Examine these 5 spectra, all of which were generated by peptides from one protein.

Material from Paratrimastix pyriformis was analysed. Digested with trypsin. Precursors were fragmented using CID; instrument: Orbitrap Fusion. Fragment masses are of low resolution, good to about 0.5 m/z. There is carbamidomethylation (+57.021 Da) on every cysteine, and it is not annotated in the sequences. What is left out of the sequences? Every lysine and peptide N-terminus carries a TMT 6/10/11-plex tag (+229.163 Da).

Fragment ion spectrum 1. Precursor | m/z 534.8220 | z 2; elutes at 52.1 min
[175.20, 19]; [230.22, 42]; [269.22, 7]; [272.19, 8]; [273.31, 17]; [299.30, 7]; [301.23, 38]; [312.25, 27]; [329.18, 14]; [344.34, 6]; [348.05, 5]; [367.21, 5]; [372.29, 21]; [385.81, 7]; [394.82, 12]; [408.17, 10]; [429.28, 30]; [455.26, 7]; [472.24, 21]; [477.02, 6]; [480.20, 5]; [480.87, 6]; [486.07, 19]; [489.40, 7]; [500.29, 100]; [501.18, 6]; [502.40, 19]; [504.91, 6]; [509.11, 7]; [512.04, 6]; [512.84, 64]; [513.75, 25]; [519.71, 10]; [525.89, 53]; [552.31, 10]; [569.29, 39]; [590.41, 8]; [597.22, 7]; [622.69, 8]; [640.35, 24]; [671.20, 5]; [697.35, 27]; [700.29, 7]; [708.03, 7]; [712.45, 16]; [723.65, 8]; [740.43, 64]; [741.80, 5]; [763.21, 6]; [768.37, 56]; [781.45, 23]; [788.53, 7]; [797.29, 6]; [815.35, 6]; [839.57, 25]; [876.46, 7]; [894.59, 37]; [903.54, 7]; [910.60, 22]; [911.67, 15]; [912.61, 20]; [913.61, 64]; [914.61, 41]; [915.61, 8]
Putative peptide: AAGAPPSIR (0.99)
Labelled peaks: 500.29 = b4, 768.37 = y8, 525.89 = prec-H2O++, 569.29 = y5, 301.23 = b1, 894.59 = b8, 429.28 = b3, 697.35 = y7, 640.35 = y6, 781.45 = b7, 372.29 = b2, 472.24 = y4, 175.20 = y1, 273.31 = a1, 552.31 = y5-NH3, 455.26 = y4-NH3, 876.46 = b8-H2O, 597.22 = b5, 501.18 = b4 M+1, 344.34 = a2

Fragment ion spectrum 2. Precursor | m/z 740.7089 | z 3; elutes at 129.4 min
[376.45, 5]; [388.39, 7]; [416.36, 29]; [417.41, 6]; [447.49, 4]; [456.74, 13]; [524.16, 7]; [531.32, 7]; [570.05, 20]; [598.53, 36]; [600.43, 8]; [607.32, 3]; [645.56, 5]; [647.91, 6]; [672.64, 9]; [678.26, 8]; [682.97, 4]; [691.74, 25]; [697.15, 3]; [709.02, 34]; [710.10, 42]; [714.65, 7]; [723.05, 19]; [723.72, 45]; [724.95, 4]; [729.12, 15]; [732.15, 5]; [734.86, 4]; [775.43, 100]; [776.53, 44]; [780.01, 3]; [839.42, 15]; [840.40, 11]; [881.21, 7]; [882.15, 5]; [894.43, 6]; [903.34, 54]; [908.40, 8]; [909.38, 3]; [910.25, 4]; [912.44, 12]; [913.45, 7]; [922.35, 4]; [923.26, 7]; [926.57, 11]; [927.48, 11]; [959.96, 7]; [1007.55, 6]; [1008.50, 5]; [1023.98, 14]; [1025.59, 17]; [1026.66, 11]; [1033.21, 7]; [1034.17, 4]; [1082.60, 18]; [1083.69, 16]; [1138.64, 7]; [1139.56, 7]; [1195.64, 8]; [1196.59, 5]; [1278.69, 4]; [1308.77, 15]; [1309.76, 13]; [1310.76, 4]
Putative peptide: FFWESVGPEHPFDIQR (0.99)
Labelled peaks: 775.43 = y6, 903.34 = b13++, 723.72 = b10++, 776.53 = y6 M+1, 598.53 = y10++, 416.36 = y3, 691.74 = y12++, 570.05 = y9++, 1082.60 = b7, 1025.59 = b6, 839.42 = b4, 1308.77 = b9, 1023.98 = b15++, 1309.76 = b9 M+1, 456.74 = y7++, 912.44 = y7, 1026.66 = b6 M+1, 926.57 = b5, 1195.64 = y10, 908.40 = b5-H2O, 678.26 = y5, 531.32 = y4, 913.45 = y7 M+1, 388.39 = y6++, 1138.64 = y9, 417.41 = y3 M+1, 647.91 = y11++, 1007.55 = b6-H2O, 1196.59 = y10 M+1, 1008.50 = b6-H2O M+1, 909.38 = b5-H2O M+1

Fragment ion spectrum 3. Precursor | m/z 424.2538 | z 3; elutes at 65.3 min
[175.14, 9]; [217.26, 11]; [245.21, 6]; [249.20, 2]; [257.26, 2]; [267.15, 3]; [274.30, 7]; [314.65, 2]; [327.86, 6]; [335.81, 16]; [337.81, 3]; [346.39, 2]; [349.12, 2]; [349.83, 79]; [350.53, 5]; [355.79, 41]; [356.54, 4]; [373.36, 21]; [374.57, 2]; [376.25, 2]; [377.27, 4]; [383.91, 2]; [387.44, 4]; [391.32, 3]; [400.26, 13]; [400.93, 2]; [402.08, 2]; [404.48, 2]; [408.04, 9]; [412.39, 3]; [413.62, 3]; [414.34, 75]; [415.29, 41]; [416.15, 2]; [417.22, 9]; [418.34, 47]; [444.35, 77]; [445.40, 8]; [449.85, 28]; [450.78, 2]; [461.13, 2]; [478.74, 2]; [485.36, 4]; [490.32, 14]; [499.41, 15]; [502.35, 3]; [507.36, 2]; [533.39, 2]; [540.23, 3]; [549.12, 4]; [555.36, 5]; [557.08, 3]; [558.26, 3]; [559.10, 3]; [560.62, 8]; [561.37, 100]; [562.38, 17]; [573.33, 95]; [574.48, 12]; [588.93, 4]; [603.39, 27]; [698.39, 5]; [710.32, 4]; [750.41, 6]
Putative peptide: FLAHEAVVR (0.99)
Labelled peaks: 561.37 = b3, 573.33 = y5, 349.83 = b4++, 444.35 = y4, 414.34 = b5++, 418.34 = prec-H2O+++, 355.79 = y6++, 449.85 = b6++, 373.36 = y3, 562.38 = b3 M+1, 499.41 = b7++, 490.32 = b2, 574.48 = y5 M+1, 175.14 = y1, 445.40 = y4 M+1, 274.30 = y2, 698.39 = b4, 555.36 = y5-H2O, 377.27 = b1, 710.32 = y6, 391.32 = y7++, 533.39 = a3

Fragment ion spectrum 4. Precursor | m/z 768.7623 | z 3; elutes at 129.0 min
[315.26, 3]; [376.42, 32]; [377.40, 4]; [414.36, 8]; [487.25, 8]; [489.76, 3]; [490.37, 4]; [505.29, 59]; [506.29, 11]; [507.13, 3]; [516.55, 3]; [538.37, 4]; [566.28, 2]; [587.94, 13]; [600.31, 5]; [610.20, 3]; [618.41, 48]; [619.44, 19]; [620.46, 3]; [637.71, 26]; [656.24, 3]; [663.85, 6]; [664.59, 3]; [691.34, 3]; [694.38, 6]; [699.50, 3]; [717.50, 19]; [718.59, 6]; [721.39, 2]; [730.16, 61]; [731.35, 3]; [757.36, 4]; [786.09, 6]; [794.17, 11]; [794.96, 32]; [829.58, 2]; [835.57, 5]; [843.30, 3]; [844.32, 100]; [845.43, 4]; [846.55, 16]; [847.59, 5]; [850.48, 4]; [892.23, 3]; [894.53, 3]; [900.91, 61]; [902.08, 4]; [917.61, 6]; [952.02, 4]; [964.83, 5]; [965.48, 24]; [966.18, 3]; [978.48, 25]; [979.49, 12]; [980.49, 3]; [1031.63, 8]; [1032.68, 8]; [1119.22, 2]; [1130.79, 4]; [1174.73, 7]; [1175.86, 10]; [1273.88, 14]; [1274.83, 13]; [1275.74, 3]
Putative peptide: FLEACQPVVNAEVLEK (0.99)
Labelled peaks: 844.32 = b13++, 730.16 = b11++, 900.91 = b14++, 505.29 = y2, 618.41 = y3, 376.42 = y1, 637.71 = b9++, 978.48 = b6, 965.48 = b15++, 717.50 = y4, 846.55 = y5, 1273.88 = b9, 1274.83 = b9 M+1, 587.94 = b8++, 979.49 = b6 M+1, 506.29 = y2 M+1, 1031.63 = y7, 1174.73 = b8, 718.59 = y4 M+1, 663.85 = y10++, 917.61 = y6, 694.38 = b10++, 847.59 = y5 M+1, 850.48 = b5, 490.37 = b2, 1130.79 = y8, 699.50 = y4-H2O

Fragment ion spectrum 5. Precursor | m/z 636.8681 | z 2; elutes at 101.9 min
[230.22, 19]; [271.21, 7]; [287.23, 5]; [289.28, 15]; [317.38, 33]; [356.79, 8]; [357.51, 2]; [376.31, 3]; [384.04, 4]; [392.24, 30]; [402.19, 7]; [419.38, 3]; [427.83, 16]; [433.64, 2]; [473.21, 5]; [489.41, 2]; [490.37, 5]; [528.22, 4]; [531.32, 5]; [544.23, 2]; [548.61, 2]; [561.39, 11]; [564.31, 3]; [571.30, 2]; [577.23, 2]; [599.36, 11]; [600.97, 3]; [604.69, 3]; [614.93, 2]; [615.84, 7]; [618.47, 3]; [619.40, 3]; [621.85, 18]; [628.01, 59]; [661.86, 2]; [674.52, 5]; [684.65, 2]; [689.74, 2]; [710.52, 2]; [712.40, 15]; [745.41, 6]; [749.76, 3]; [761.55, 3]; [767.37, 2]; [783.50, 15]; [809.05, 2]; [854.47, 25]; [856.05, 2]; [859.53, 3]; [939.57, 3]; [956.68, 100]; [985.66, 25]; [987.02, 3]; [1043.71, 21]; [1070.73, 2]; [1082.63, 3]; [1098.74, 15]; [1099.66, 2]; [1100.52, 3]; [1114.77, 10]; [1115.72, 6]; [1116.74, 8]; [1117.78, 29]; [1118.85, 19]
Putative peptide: SPNALAAMLR (0.99)
Labelled peaks: 956.68 = y9, 628.01 = prec-H2O++, 317.38 = b1, 985.66 = b8, 854.47 = b7, 1098.74 = b9, 783.50 = b6, 289.28 = a1, 712.40 = b5, 561.39 = y5, 599.36 = b4, 402.19 = y3-NH3, 271.21 = y2-NH3, 745.41 = y7, 490.37 = y4, 674.52 = y6, 528.22 = b3, 419.38 = y3, 859.53 = y8, 939.57 = y9-NH3, 1070.73 = a9, 1099.66 = b9 M+1

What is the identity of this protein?
E3 ubiquitin-protein ligase (PAPYR_3188, A0ABQ8UN07).